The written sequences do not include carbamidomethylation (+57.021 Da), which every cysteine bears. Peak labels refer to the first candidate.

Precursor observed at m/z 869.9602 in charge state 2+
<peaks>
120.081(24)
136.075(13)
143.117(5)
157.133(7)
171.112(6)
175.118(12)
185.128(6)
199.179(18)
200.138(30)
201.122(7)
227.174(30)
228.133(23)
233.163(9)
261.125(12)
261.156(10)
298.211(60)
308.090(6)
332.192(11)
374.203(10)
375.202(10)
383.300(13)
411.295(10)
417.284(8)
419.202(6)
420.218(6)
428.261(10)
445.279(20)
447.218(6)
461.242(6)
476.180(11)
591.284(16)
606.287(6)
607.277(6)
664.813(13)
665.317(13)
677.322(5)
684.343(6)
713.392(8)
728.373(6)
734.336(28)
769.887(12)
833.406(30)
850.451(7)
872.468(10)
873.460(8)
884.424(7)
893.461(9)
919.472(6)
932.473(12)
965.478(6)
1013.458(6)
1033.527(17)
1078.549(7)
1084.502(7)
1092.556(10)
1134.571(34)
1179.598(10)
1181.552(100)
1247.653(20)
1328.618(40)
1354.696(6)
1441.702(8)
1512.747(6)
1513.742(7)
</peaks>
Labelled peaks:
175.118  y1
684.343  y5
884.424  y7
1013.458  y8
1084.502  y9
1181.552  y10
591.284  y10++
1328.618  y11
664.813  y11++
1441.702  y12
1512.747  y13
227.174  b2
298.211  b3
411.295  b4
199.179  a2
383.300  a4
157.133  internal LA-CO
185.128  internal LA
332.192  internal AIF
445.279  internal LAIF
120.081  immonium F
136.075  immonium Y
665.317  y11++ M+1
1513.742  y13 M+1
What it could be:
1. ILAIFPAEAEFYAQR: 0.99
Mods: none; Molecular formula: C83H123N19O22; Theoretical neutral mass: 1737.9090 Da; Mass error: -1.8 ppm; Intensity explained: 51%; Backbone bonds with an ion: 9 of 14; Order taken from the database: A9-E10, F11-Q14

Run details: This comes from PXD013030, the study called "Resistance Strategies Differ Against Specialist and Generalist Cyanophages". Sample details: organism: Synechococcus; treatment: cyanophage infection. Peptides were produced with trypsin as the protease. Instrument used: Q Exactive. Fragmentation used: HCD.